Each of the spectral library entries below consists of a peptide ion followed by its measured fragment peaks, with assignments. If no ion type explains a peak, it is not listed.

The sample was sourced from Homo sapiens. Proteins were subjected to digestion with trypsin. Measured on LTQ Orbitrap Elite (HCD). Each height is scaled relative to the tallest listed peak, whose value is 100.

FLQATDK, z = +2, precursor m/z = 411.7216
120.081;100 (Imm-F)
129.102;10 (y1-H2O)
130.086;5 (y1-NH3)
147.113;10 (y1)
155.081;1 (int(AT-H2O))
173.092;1 (int(AT))
200.103;3 (int(QA))
217.082;1 (int(TD))
233.165;45 (a2)
242.150;4 (int(LQ))
244.129;2 (y2-H2O)
261.160;5 (b2)
262.139;11 (y2)
272.639;2 (y5-H2O++)
283.139;2 (int(QAT-H2O))
301.150;2 (int(QAT))
313.187;1 (int(LQA))
338.189;1 (y6++)
345.176;2 (y3-H2O)
363.187;14 (y3)
416.175;2 (int(QATD))
416.216;2 (y4-H2O)
434.225;17 (y4)
544.272;14 (b5-NH3)
545.257;32 (y5-NH3)
562.282;23 (y5)
675.366;19 (y6)
Match probability: 99%

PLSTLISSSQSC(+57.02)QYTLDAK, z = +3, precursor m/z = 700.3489
129.102;26 (y1-H2O)
130.086;20 (y1-NH3)
133.043;25 (Imm-C(cam))
136.075;29 (Imm-Y)
147.113;24 (y1)
183.149;51 (a2)
201.123;27 (y2-NH3)
211.143;26 (b2)
216.097;37 (int(SQ))
218.150;63 (y2)
289.096;19 (int(C(+57.02)Q))
298.177;37 (b3)
333.176;46 (y3)
381.211;32 (b4-H2O)
399.221;33 (b4)
446.259;31 (y4)
484.311;28 (a5)
494.292;40 (b5-H2O)
512.307;100 (b5)
547.307;74 (y5)
607.384;19 (b6-H2O)
625.394;54 (b6)
710.367;83 (y6)
821.405;42 (y7-NH3)
838.426;42 (y7)
998.459;33 (y8)
1085.488;87 (y9)
Match probability: 99%

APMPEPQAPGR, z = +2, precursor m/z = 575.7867
141.102;24 (a2)
169.097;37 (b2)
175.119;3 (y1)
199.108;10 (int(PE-CO))
201.105;10 (int(PM-CO))
226.119;3 (int(PQ))
227.102;15 (int(PE))
229.099;6 (int(PM))
282.127;7 (b3-H2O)
297.156;3 (int(PQA))
300.137;4 (b3)
313.175;24 (y6++)
329.193;6 (y3)
400.229;4 (y4)
426.223;13 (y8++)
491.740;5 (y9++)
523.247;3 (int(PEPQA))
528.288;3 (y5)
608.310;2 (y6-NH3)
625.341;66 (y6)
754.382;9 (y7)
834.409;2 (y8-NH3)
851.435;100 (y8)
982.477;24 (y9)
Match probability: 99%

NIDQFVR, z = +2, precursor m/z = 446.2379
120.081;3 (Imm-F)
158.092;2 (y1-NH3)
175.119;18 (y1)
200.139;82 (a2)
211.107;2 (b2-NH3)
219.149;2 (int(FV-CO))
228.135;7 (b2)
244.093;10 (int(DQ))
247.144;1 (int(FV))
257.161;4 (y2-NH3)
274.187;6 (y2)
343.158;1 (b3)
391.162;6 (int(DQF))
404.227;4 (y3-NH3)
421.256;9 (y3)
531.304;3 (y4-H2O)
532.289;8 (y4-NH3)
549.313;48 (y4)
646.332;2 (y5-H2O)
647.313;5 (y5-NH3)
664.340;100 (y5)
777.420;6 (y6)
Match probability: 99%